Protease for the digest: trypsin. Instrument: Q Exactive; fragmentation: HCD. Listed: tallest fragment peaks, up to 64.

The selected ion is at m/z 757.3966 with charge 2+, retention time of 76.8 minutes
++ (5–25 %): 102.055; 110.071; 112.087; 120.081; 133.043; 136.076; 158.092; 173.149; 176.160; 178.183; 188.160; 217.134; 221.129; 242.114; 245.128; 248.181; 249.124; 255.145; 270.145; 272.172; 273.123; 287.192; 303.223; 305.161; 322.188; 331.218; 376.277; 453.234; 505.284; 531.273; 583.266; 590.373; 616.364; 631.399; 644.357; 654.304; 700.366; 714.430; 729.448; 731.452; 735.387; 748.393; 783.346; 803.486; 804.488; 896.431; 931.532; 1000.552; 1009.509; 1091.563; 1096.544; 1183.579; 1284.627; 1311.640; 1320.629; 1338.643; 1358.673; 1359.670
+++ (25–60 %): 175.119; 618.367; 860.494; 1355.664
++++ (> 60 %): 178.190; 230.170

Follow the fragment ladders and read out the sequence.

Precursor (2+) at m/z 757.3966: neutral mass 1512.779 Da.

y ions in order from the C-terminus, measured from water plus a proton (19.018):
y1 175.119: +156.101 = R
y2 322.188: +147.069 = F
y4 583.266: +261.078 = a gap that may be C(+57.02) + T, or M(+15.99) + N (this step gives no order)
y5 654.304: +71.038 = A
y6 783.346: +129.042 = E
y7 896.431: +113.085 = L/I
y8 1009.509: +113.078 = L/I
y9 1096.544: +87.035 = S
y10 1183.579: +87.035 = S
What remains between the final y ion and the whole peptide (MH+)? 330.21 = T with the terminal +229.16

b series, read from the N-terminus, starting from a proton (1.007):
b1 331.218: +330.211 = T with the terminal +229.16
b3 505.284: +174.066 = possibly S + S
b4 618.367: +113.083 = L/I
b5 731.452: +113.085 = L/I
b6 860.494: +129.042 = E
b7 931.532: +71.038 = A
b8 1091.563: +160.031 = C(+57.02)
Remaining mass between the last b ion and MH+ - H2O: 404.21 = residues left unassigned

b 1091.563 plus y 322.188 differs from the neutral mass plus two protons by 101.04 = T

Calculated mass 1512.781 Da; matched peptide [+229.1629]-TSSLLEAC[+57.0215]TFR. The ladders do not distinguish L from I.

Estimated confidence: almost certain, 99%
Annotated peaks:
175.119,y1
322.188,y2
583.266,y4
654.304,y5
783.346,y6
896.431,y7
1009.509,y8
1096.544,y9
1183.579,y10
331.218,b1
505.284,b3
618.367,b4
731.452,b5
860.494,b6
931.532,b7
1091.563,b8
158.092,y1-NH3
305.161,y2-NH3
303.223,a1
590.373,a4
748.393,parent-H2O^2
102.055,E immonium
112.087,R-NH3 immonium
120.081,F immonium
133.043,C(cam) immonium
230.170,cleaved tag